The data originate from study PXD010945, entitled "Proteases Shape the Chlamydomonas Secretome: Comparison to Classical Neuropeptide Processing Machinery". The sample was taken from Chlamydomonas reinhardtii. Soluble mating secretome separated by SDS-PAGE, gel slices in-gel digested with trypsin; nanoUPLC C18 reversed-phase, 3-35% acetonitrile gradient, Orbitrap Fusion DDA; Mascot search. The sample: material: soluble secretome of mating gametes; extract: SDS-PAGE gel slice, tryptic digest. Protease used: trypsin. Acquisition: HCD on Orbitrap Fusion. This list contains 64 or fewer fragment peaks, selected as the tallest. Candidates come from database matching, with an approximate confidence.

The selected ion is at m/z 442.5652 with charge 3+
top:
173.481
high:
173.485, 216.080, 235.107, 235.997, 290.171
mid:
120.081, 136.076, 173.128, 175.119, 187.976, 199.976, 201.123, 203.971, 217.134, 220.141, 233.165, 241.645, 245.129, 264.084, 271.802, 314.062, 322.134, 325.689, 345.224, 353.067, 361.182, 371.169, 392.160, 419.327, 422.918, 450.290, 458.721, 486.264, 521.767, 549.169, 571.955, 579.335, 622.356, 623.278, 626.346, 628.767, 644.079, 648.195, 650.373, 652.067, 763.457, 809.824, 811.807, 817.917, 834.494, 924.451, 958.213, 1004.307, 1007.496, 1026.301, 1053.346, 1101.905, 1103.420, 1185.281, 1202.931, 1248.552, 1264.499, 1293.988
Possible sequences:
- C(+57.02)MSLALAPHGIR	0.99
PTMs: carbamidomethylation on C1
Calculated mass: 1324.6744 Da
Matched intensity: 18%
Taxon: Chlamydomonas reinhardtii
Neutral mass: 1324.674 Da
Residues whose order the peaks leave open: C1-L4, G10-I11
Peak annotations:
175.119,y1
241.645,y4++
264.084,a2
290.171,y5++
325.689,y6++
345.224,y3
579.335,y5
650.373,y6
763.457,y7
834.494,y8